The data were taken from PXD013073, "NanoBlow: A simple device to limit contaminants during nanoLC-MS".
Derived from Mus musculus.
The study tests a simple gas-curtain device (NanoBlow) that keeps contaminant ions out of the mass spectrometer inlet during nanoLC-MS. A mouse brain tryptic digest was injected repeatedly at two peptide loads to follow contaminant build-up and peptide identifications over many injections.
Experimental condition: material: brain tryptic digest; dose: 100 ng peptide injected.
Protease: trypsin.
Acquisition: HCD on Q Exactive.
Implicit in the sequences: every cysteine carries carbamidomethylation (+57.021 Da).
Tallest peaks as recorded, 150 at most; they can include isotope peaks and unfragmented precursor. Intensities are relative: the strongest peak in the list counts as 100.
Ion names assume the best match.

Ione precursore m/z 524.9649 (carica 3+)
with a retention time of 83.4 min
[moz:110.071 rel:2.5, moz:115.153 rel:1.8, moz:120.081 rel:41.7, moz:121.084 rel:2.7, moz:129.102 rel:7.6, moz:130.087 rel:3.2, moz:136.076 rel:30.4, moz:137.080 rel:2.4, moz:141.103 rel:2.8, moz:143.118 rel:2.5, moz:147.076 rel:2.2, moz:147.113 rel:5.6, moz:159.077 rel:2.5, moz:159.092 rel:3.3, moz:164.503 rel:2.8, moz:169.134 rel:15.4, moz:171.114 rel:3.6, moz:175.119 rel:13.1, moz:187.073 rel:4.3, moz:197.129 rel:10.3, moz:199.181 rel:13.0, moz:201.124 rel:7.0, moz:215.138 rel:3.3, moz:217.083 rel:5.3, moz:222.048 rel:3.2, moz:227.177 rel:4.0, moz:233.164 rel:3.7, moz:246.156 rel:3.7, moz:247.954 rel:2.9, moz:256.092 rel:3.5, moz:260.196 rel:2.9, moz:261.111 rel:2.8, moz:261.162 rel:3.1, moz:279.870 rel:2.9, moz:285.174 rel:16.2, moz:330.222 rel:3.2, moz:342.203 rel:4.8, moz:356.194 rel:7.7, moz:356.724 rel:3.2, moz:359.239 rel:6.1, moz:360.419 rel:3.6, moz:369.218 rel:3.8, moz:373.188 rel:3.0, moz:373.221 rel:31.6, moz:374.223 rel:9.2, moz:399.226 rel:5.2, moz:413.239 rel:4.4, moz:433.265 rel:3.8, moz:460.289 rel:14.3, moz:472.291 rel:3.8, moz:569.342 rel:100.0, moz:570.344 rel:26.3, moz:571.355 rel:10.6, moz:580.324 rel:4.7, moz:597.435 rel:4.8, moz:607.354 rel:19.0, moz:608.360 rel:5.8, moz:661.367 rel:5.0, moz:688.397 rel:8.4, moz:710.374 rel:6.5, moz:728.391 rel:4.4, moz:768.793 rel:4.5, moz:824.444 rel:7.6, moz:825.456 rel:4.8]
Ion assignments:
y1 +R	175.119
y3 +PT	373.221
y4 +V	472.291
y5 +P	569.342
y5++	285.174
b2 +LL	227.177
b3 +D	342.203
b4 +A	413.239
b7 +VDT	728.391
y3-NH3	356.194
b7-H2O	710.374
a2	199.181
internal-AV-CO	143.118
internal-DA-CO	159.077
internal-PV-CO	169.134
internal-AV	171.114
internal-DA	187.073
internal-PV	197.129
internal-DT	217.083
internal-LDAV	399.226
immonium Y	136.076
immonium Y 13C	137.080
y3 13C	374.223
y5 13C	570.344
Best hit: LLDAVDTYIPVPTR
Confidence: 0.99
Formula: C72H117N17O22
Monoisotopic mass: 1571.8559 Da
Precursor error: +10.8 ppm
Share of listed intensity explained: 59%
Bond coverage: 8 of 13
Taxon: Mus musculus
Precursor neutral mass: 1571.873 Da
Stretches of unproven order: V5-T7, Y8-I9, P12-T13